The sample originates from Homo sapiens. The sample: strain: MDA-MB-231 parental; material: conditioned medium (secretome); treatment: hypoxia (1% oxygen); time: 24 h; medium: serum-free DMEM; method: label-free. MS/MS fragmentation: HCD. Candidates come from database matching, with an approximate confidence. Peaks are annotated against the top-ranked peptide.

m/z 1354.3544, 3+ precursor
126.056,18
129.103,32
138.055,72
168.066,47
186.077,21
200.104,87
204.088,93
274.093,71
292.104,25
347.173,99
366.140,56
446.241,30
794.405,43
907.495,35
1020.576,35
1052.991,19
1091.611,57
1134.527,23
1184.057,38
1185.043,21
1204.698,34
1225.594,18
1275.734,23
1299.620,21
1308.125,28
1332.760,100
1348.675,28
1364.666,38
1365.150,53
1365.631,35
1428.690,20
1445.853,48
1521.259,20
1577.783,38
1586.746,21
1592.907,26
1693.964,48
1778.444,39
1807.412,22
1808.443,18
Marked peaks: y7 = 794.405, y8 = 907.495, y9 = 1020.576, b17^2 = 1052.991, y10 = 1091.611, b18^2 = 1134.527, b19^2 = 1184.057, y11 = 1204.698, b20-H2O^2 = 1225.594, y12 = 1275.734, b21-NH3^2 = 1299.620, b21^2 = 1308.125, y13 = 1332.760, b22^2 = 1364.666, b24^2 = 1428.690, y14 = 1445.853, b13 = 1586.746, y15 = 1592.907, y16 = 1693.964
Sequence: LMEDLDRNKDQEVNFQEYVTFLGALALIYNEALKG via the M+1 peak
Match probability: 90%
Not ruled out: none in contention
Calculated monoisotopic mass: 4059.0299 Da | Cleavages seen: 13 of 34 | Residues the ladder does not order: L1-V13, N14-E17, Y29-G35